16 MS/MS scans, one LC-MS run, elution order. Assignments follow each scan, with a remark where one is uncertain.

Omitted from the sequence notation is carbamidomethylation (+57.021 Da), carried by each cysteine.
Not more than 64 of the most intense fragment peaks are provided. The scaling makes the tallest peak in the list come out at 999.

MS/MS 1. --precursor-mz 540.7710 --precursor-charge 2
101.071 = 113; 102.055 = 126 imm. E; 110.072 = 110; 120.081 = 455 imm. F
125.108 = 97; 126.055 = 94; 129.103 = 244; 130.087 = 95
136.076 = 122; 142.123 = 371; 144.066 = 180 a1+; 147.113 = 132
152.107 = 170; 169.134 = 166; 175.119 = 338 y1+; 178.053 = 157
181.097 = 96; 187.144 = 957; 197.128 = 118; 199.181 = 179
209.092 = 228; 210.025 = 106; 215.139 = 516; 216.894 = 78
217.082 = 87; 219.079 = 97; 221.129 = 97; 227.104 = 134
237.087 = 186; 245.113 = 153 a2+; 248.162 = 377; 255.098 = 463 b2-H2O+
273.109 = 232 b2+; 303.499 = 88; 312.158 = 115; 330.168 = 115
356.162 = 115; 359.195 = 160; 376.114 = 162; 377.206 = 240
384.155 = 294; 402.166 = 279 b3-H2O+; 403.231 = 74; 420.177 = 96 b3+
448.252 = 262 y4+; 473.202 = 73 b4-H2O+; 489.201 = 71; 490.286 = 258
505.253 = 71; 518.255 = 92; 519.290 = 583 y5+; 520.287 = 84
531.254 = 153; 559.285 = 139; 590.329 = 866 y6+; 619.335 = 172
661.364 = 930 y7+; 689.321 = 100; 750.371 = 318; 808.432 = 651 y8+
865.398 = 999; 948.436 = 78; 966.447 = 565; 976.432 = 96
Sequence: [Acetyl]-ETFAAAATTR (75%) or something unlisted (25%)
Probable co-eluting peptide: LTDMELETK [z=2] - y1+ 147.113, b2+ 215.139, y2+ 248.162, b3+ 330.168, y3+ 377.206, y4+ 490.286, y5+ 619.335, y6+ 750.371, y7+ 865.398, y8+ 966.447

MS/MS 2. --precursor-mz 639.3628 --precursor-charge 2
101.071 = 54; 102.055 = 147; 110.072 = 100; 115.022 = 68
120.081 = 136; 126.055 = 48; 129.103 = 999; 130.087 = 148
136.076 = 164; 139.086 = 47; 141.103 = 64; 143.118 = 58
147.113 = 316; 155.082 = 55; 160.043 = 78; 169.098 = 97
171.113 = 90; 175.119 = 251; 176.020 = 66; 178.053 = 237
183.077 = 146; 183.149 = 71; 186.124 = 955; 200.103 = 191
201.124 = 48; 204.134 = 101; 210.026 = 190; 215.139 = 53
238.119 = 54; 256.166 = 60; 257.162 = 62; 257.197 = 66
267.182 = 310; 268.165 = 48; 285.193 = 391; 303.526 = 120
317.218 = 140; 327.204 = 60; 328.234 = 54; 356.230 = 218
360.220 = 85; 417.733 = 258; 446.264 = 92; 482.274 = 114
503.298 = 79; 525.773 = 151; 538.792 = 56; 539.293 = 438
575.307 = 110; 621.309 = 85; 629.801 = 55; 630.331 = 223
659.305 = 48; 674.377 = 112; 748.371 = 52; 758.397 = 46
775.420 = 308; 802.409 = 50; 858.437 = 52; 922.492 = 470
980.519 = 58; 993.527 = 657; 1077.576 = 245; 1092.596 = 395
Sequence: none found

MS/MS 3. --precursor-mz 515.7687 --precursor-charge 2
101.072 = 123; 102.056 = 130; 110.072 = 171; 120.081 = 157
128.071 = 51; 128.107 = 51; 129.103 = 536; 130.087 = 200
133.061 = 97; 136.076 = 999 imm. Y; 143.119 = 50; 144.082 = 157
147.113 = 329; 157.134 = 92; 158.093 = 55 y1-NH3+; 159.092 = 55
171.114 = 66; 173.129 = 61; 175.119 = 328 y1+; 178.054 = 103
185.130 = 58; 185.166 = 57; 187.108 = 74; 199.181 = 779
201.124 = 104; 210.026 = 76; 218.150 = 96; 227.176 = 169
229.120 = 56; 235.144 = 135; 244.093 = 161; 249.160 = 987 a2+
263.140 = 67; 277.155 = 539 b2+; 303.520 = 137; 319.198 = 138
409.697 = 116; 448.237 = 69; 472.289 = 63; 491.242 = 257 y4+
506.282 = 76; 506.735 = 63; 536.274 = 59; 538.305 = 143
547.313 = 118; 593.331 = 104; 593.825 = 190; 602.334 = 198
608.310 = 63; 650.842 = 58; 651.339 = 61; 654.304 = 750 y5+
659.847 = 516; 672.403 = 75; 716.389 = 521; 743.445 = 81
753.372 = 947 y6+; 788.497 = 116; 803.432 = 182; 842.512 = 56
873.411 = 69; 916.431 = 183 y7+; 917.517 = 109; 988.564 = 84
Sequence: LYVYANMR selected as M+1 (99%)
Modified residues: none; Calculated mass: 1028.5113 Da

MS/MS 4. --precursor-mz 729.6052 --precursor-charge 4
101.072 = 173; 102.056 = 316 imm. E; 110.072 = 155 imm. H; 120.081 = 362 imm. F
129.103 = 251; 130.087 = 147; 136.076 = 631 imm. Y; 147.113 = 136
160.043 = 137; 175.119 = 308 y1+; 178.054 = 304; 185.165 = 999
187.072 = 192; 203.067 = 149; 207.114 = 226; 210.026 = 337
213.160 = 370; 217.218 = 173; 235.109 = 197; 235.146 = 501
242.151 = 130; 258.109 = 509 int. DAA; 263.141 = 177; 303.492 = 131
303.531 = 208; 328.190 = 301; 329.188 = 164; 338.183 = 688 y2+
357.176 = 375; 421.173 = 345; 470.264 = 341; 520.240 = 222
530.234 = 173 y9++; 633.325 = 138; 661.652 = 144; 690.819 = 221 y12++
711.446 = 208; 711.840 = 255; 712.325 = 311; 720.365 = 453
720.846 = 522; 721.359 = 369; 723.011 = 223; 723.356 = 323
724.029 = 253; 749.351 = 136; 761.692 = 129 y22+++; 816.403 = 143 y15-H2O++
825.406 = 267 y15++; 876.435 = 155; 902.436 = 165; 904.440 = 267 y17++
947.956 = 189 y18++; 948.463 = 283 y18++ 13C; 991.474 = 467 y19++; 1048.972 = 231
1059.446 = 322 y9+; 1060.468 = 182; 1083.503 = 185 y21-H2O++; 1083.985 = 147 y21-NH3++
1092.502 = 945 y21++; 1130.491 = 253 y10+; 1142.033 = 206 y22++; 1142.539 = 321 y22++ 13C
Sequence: IIDAAFVSDSSGTGIVHIAPAHGEDDYR selected as M+2 (90%)
Modified residues: none; Calculated mass: 2912.3941 Da

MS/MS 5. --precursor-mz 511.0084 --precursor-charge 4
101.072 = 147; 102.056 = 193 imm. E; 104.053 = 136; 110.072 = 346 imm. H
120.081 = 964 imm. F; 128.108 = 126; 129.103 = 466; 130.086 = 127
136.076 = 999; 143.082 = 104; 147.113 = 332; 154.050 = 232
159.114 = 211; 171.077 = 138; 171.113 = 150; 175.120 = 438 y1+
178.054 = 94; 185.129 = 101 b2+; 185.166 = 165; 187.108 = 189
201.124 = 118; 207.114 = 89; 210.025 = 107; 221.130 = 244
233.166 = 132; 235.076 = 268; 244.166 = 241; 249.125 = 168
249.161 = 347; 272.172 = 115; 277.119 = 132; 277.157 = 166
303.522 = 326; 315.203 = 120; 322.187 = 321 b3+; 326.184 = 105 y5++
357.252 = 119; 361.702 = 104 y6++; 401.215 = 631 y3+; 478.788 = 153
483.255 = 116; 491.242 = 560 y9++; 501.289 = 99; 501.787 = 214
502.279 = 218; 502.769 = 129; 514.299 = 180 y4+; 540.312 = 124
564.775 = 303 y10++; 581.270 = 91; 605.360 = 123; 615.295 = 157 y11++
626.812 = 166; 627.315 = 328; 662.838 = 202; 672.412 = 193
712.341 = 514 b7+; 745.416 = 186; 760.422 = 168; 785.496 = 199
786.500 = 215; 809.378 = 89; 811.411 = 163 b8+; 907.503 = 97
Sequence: ALHFGADVTFGSDAHIPER selected as M+1 (99%)
Modified residues: none; Calculated mass: 2038.9861 Da

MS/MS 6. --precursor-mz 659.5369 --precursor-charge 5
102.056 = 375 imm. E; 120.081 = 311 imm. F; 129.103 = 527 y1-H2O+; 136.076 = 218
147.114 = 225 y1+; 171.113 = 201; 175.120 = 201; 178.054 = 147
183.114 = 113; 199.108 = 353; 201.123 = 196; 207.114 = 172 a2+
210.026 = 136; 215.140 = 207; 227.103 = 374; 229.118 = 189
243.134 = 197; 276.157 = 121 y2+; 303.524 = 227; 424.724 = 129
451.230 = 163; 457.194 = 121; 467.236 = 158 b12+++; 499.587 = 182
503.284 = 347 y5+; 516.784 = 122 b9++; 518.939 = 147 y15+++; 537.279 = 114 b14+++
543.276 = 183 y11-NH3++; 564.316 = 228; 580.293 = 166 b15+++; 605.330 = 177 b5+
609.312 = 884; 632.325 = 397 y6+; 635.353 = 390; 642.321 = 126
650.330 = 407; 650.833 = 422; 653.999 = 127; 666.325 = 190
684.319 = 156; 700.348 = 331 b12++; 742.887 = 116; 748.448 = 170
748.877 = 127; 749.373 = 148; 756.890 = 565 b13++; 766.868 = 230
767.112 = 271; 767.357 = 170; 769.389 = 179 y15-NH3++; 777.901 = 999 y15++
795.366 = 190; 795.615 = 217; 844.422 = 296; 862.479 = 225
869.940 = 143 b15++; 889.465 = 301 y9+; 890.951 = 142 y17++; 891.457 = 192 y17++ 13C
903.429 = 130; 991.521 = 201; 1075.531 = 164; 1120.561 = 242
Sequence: SFKEILEGKHDDLPEPAFHNVGSIEGAVEK selected as M+1 (90%)
Modified residues: none; Calculated mass: 3291.6412 Da

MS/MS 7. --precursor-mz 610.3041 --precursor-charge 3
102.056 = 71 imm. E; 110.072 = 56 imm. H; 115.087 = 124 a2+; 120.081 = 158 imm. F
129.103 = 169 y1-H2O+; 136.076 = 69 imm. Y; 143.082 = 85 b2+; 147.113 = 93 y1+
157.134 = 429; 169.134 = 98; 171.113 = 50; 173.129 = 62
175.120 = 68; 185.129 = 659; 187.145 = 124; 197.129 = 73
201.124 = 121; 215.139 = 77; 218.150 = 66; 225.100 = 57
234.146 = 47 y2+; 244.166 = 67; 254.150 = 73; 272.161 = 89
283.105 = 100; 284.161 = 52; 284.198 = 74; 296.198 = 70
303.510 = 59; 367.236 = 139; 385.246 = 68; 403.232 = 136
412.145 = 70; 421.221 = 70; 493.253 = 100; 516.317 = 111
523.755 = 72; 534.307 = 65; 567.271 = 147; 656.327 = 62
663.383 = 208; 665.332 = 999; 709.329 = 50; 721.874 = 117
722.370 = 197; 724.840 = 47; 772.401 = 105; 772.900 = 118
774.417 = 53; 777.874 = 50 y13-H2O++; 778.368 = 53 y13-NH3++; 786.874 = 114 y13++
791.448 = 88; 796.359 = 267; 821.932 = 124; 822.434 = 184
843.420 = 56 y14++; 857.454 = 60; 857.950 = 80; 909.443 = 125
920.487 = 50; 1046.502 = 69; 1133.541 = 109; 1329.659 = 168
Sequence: AAIEM[Oxidation]LSHSFYNTLSK selected as M+1 (40%) or something unlisted (60%)

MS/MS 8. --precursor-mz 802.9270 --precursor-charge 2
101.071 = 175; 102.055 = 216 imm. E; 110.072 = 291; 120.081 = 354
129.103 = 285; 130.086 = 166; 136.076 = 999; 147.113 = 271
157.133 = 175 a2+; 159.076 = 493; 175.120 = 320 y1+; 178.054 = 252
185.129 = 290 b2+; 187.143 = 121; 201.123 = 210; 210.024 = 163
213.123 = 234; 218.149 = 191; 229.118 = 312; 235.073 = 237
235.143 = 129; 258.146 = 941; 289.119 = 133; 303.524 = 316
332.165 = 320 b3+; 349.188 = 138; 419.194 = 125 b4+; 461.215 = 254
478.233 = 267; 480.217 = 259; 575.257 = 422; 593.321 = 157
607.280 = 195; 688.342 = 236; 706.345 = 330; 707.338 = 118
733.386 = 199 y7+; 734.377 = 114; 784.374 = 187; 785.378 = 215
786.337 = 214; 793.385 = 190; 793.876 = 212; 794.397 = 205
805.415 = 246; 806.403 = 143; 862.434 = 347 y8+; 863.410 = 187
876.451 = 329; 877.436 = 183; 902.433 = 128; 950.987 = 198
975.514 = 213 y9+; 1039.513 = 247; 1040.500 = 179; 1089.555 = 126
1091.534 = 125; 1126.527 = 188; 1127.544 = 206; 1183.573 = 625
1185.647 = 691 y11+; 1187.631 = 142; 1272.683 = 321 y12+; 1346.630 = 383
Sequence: AIM[Oxidation]SPLLETSIEGAR selected as M+1 (99%)
Modified residues: oxidation on M3; Calculated mass: 1602.8287 Da

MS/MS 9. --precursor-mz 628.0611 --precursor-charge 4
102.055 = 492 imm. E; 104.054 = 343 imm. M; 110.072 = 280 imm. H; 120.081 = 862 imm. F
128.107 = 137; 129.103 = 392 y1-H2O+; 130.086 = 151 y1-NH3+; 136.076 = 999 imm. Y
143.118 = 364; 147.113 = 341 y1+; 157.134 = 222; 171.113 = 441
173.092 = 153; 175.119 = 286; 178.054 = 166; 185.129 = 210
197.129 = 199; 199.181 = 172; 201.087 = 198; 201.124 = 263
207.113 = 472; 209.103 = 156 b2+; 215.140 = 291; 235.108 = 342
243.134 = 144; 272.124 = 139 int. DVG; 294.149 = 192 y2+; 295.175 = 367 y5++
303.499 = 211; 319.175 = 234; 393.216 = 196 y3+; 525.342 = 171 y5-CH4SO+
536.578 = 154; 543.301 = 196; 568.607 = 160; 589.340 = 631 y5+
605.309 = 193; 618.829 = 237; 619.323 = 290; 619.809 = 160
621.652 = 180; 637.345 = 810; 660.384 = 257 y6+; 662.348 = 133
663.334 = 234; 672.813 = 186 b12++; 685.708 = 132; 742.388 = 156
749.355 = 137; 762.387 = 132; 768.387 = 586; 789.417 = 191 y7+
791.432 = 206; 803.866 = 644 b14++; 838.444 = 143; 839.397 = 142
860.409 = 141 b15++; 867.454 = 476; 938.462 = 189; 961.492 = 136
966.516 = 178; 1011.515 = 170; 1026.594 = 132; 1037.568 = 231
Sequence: AHSHAYKDVGMFFDLEAPVVM[Oxidation]K selected as M+1 (90%)
Modified residues: oxidation on M21; Calculated mass: 2507.1977 Da

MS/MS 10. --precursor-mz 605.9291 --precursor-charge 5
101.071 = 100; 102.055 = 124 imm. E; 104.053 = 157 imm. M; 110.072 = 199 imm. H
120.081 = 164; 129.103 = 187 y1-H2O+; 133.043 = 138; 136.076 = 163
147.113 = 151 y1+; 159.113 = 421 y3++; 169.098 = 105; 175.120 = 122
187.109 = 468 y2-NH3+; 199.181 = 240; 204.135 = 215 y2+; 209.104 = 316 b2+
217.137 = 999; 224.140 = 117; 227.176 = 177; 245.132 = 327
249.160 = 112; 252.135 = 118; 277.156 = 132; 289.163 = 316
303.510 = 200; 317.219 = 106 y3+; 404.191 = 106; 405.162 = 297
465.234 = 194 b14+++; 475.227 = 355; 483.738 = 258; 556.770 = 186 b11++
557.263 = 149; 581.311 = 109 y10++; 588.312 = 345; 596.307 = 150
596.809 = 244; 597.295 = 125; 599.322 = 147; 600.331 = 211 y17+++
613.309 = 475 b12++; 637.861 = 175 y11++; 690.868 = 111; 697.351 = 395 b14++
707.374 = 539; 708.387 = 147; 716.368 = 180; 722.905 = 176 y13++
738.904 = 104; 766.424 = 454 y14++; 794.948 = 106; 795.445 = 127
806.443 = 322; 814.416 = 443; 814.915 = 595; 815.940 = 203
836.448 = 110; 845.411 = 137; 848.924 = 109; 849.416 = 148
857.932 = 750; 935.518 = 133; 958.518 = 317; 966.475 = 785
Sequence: AHASTEGIAHHLPAVSGLLMEKELDVLGK selected as M+2 (60%) or AHASTEGIAHHIPAVSGLLMEKELDVLGK selected as M+2 (30%)
I/L variants: identical fragment masses.

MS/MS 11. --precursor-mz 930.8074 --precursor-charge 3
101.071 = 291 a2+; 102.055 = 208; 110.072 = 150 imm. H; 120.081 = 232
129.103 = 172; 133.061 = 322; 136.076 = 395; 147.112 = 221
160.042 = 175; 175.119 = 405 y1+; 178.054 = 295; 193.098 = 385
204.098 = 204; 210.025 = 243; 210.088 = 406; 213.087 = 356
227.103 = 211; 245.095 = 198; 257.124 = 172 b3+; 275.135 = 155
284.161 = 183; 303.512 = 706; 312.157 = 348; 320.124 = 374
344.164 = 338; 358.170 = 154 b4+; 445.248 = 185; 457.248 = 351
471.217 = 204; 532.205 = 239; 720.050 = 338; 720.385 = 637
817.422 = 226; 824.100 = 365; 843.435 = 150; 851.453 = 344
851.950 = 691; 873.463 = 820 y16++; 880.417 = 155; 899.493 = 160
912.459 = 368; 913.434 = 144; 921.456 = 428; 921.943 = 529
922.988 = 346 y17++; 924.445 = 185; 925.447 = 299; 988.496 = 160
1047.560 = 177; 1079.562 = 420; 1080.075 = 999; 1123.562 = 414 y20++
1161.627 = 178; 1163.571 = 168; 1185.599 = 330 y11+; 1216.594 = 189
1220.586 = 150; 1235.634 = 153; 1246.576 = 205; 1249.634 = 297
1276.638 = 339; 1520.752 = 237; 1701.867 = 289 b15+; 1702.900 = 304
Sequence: GAQTWCQIVPNVLHPDTNAAALAWR selected as M+1 (90%)
Modified residues: only the fixed ones; Calculated mass: 2788.3868 Da

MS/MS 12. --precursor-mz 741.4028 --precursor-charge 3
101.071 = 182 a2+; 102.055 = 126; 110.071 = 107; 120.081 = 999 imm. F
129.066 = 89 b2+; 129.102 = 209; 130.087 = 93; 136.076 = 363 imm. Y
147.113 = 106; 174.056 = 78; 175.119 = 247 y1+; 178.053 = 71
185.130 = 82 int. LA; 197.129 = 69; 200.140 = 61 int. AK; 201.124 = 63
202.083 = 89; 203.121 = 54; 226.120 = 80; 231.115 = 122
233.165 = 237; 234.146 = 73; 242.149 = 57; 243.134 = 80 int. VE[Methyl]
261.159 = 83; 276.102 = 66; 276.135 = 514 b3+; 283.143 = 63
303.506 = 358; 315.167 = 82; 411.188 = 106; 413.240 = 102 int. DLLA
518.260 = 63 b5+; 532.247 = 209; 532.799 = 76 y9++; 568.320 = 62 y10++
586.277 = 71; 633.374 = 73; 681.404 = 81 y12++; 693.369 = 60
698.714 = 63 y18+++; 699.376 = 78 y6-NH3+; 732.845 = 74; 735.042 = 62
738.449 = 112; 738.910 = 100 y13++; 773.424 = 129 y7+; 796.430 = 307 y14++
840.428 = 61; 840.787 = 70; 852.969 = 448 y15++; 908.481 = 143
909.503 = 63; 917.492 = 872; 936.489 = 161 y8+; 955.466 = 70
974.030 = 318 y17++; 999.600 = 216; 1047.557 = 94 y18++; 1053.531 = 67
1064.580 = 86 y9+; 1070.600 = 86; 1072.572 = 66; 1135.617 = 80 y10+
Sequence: GAFVE[Methyl]LDDLLAKYGQGIKDR (45%) or something unlisted (55%)

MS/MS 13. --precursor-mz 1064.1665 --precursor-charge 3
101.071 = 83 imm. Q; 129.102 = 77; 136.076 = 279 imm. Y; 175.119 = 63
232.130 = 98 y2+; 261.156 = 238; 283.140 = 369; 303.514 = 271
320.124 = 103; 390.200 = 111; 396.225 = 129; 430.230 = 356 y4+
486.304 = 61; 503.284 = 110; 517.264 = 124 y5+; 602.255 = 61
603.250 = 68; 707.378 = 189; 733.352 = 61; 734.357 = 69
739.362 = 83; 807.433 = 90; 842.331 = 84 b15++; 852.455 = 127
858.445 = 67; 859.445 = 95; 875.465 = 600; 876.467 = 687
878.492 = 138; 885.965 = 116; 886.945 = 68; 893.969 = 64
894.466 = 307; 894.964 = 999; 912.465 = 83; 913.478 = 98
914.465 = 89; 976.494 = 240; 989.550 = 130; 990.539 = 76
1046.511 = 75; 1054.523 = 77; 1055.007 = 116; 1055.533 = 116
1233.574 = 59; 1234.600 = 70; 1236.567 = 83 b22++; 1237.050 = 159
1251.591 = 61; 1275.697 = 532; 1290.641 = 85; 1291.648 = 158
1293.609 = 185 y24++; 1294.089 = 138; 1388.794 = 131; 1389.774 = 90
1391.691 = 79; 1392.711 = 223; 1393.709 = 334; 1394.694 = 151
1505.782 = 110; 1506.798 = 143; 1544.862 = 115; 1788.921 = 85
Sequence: DTDRDNFM[Oxidation]SADEAQAYGLIDKVISSPTNV selected as M+2 (45%) or DTDRDN[Deamidated]FM[Oxidation]SADEAQAYGLIDKVISSPTNV selected as M+1 (10%) or something unlisted (45%)
The extra dalton could be deamidation or an isotope peak.

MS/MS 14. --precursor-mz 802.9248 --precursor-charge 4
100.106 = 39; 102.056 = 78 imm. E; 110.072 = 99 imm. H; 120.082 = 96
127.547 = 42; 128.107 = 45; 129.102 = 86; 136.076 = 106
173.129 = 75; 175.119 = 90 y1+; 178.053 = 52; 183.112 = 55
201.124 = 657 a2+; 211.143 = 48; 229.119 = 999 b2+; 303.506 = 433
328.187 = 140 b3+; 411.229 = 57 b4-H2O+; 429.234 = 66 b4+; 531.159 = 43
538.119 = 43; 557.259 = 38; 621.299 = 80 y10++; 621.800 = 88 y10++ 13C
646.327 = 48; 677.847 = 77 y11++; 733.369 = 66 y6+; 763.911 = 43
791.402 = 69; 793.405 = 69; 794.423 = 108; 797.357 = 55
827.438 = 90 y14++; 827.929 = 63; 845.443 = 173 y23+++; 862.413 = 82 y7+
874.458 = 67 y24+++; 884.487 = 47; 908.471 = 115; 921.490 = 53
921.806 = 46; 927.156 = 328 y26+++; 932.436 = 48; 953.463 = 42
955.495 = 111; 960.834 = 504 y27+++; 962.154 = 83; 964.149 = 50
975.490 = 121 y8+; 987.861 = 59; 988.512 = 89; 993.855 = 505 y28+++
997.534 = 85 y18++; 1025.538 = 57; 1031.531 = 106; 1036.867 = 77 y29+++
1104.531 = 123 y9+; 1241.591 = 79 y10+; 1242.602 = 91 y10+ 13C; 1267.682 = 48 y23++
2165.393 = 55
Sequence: VEVTGTSPGEKEGGLLTVVLHELEVECVAR selected as M+1 (99%)
Modified residues: only the fixed ones; Calculated mass: 3206.6493 Da

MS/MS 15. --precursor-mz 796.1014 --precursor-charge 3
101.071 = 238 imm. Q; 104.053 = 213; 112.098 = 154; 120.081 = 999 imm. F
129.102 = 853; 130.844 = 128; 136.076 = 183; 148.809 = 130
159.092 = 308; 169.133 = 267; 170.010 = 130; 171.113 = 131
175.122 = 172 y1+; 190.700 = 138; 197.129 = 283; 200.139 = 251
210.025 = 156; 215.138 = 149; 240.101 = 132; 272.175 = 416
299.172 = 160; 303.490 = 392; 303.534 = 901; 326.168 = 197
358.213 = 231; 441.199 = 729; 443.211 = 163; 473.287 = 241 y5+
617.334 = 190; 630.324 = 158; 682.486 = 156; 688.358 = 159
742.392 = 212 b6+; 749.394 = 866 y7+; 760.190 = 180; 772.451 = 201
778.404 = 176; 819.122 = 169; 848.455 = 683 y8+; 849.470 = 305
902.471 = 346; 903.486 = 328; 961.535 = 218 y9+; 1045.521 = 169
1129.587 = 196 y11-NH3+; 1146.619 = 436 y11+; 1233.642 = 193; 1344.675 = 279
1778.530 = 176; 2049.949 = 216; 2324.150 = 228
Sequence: KEIEEIQQQIGQLVFEAAVGR selected as M+1 (90%)
Modified residues: none; Calculated mass: 2384.2700 Da

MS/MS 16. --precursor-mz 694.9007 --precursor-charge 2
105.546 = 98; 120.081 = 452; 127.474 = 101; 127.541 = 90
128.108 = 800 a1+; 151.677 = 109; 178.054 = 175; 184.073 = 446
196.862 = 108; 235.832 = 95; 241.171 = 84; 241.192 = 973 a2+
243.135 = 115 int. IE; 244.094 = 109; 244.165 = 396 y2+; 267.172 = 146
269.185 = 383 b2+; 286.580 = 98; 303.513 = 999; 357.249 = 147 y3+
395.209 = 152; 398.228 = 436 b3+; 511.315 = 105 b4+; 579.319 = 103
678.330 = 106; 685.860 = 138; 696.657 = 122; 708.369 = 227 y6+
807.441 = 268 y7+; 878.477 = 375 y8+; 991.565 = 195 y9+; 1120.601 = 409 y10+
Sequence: [Acetyl]-IIELAVYGMLPK (75%) or something unlisted (25%)

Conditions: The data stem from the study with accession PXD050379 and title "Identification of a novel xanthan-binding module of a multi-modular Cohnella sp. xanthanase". Organism(s): Cohnella sp. Protease: trypsin. The mass spectrometer used was Q Exactive HF, with HCD as the fragmentation method.